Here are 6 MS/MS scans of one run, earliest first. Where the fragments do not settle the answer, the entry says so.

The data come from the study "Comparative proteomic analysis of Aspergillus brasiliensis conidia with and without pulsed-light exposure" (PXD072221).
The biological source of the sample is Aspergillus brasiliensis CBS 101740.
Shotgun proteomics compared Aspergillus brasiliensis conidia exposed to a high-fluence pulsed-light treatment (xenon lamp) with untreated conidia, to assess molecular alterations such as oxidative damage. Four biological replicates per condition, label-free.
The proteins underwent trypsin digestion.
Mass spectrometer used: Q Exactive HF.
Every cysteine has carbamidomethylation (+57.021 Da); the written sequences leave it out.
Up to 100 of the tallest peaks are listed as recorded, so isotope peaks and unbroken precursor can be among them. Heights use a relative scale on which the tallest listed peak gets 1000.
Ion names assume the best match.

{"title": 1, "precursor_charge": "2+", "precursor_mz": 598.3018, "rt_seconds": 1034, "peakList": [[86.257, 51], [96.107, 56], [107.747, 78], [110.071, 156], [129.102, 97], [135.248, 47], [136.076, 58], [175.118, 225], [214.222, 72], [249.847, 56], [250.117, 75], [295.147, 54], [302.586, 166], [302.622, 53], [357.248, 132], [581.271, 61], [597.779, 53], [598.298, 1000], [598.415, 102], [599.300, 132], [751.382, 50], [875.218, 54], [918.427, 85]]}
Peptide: no peptide assigned

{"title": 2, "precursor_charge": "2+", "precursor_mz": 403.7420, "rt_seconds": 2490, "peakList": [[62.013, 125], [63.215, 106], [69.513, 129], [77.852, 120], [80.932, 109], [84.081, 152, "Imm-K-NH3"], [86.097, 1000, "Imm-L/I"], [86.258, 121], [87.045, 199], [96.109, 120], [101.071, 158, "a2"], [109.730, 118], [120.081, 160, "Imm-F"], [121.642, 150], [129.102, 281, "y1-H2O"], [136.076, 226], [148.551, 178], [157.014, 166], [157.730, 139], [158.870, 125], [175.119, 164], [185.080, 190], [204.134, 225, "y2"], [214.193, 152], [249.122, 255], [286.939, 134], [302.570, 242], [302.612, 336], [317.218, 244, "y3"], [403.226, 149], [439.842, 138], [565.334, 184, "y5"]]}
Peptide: AGLTFIGK
Match confidence: leaning, 65%
Other contenders: something else [doubtful, 35%]

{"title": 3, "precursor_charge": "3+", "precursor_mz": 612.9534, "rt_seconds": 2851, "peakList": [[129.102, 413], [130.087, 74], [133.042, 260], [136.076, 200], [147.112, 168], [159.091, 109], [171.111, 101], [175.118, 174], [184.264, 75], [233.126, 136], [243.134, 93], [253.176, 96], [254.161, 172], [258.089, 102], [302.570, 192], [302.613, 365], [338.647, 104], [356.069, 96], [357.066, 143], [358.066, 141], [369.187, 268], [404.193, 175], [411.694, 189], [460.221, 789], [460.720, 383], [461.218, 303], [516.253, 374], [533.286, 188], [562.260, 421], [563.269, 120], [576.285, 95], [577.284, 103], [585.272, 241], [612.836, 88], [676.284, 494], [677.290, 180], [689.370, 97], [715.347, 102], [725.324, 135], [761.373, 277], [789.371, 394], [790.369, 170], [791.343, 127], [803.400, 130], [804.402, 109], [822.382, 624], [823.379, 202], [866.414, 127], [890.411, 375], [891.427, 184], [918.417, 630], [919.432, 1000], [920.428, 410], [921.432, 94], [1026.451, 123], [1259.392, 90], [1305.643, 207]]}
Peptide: not identified

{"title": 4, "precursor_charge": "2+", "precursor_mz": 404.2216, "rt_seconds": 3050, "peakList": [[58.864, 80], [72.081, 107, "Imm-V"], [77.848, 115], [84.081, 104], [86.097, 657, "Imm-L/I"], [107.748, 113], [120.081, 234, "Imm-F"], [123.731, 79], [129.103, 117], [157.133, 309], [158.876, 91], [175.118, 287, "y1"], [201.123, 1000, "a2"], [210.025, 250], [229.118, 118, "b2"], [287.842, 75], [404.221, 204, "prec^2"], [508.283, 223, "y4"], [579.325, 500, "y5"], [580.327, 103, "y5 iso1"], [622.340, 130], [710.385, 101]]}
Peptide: DLASFVR
Match confidence: tentative, 50%
Other contenders: something else [tentative, 50%]

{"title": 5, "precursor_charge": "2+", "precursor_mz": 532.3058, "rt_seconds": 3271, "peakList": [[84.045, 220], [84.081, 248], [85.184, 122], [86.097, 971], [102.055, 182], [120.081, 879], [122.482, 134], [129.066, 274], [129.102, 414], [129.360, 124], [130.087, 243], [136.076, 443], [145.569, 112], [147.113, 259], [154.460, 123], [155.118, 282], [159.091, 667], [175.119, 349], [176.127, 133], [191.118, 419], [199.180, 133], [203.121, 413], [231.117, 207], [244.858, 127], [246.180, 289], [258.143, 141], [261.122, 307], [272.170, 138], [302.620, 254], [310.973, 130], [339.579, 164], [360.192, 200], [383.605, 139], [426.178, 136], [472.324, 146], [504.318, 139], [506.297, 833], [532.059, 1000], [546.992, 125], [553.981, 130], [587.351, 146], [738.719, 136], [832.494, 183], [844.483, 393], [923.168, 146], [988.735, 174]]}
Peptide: no peptide assigned

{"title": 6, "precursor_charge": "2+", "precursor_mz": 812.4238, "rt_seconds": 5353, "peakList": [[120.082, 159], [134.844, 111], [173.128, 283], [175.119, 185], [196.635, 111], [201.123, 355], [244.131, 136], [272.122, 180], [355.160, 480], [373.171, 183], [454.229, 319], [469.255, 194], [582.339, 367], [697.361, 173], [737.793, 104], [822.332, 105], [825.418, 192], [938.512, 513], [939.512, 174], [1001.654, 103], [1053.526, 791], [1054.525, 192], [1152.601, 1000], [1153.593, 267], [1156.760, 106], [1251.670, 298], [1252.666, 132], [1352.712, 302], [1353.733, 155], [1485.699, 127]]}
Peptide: unassigned